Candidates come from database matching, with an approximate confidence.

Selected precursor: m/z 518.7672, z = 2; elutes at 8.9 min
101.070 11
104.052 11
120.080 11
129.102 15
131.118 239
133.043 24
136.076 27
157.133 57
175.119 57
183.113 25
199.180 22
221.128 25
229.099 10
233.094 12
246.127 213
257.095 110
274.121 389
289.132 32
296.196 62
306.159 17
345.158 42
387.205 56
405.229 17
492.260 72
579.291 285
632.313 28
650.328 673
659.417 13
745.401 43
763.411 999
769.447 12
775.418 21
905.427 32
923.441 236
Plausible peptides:
1. LC[+57.0215]LASSVMR (prob. 0.99)
Formula: C42H77N13O13S2
Monoisotopic mass: 1035.5205 Da
Explained intensity: 82%
Backbone bonds with an ion: 8 of 8
Neutral mass: 1035.520 Da
Fragment matches: 104.052 immonium M, 133.043 immonium C(cam), 175.119 y1, 246.127 a2, 274.121 b2, 289.132 y2-NH3, 306.159 y2, 345.158 C[+57.0215]LA internal, 387.205 b3, 405.229 y3, 492.260 y4, 579.291 y5, 650.328 y6, 745.401 y7-H2O, 763.411 y7, 905.427 y8-H2O, 923.441 y8

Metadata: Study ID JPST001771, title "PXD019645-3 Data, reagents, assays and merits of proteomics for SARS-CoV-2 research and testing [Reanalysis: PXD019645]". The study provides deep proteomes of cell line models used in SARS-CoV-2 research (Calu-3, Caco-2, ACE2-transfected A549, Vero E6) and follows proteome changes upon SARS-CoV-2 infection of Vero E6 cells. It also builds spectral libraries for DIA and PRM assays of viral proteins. Conditions of this sample: material: cells. The digesting enzyme was trypsin. The data come from Orbitrap Fusion Lumos.